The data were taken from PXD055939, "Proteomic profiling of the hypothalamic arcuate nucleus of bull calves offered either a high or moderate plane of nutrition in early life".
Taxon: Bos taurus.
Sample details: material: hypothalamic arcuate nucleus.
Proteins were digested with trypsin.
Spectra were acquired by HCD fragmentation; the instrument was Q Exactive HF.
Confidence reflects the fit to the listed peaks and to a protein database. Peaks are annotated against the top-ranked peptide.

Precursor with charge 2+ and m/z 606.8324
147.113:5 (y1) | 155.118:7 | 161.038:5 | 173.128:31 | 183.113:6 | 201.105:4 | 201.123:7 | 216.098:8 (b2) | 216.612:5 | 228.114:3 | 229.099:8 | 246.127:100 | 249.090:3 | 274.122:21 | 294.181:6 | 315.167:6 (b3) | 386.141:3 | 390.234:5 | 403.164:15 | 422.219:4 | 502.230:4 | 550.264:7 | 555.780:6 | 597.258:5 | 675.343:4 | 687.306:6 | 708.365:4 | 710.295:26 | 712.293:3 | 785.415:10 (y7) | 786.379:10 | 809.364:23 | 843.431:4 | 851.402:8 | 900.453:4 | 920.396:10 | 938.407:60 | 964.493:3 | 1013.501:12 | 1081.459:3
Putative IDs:
1. SQVLPQEGQVK	0.90
Chemical formula: C52H89N15O18
Precursor error: -0.6 ppm
Backbone bonds with an ion: 4 of 10
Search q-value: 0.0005
Organism: Bos taurus
Residues whose order the peaks leave open: S1-Q2, P5-V10